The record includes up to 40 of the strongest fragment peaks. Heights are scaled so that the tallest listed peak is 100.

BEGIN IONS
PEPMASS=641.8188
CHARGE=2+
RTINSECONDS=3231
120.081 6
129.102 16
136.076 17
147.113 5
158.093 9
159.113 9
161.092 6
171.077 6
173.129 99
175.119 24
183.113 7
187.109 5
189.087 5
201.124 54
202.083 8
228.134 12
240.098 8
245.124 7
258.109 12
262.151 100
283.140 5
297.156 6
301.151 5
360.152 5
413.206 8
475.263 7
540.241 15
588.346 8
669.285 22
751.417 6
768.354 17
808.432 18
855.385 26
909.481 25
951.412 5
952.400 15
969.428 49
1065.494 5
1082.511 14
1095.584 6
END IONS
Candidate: SLINSVEYDSR - 99%
Formula: C54H87N15O21
Calculated mass: 1281.6201 Da
Intensity explained: 78%
Bond coverage: 8 of 10
Source protein: UDP-N-acetylmuramyl-tripeptide synthetase (murE, Q73PH4)
Interpreted peaks:
- 136.076: immonium Y
- 158.093: y1-NH3
- 159.113: internal SV-CO
- 173.129: a2
- 175.119: y1
- 183.113: b2-H2O
- 187.109: internal SV
- 201.124: b2
- 202.083: internal NS
- 228.134: internal IN
- 245.124: y2-NH3
- 262.151: y2
- 283.140: internal NSV-H2O
- 301.151: internal NSV
- 360.152: y3-NH3
- 540.241: y4
- 669.285: y5
- 768.354: y6
- 855.385: y7
- 951.412: y8-H2O
- 952.400: y8-NH3
- 969.428: y8
- 1065.494: y9-NH3
- 1082.511: y9
Another precursor seems to contribute: TSSVTGYLASAAR (2+, m/z 642.33): b2 189.087, y5 475.263, y6 588.346, y8 808.432, y9 909.481, y11 1095.584

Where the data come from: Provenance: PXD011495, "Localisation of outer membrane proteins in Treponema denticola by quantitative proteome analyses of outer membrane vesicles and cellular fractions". organism=Treponema denticola ATCC 35405. Experimental condition: strain: ATCC 35405. The peptides result from digestion with trypsin. Fragment spectra were generated by HCD and measured on Q Exactive.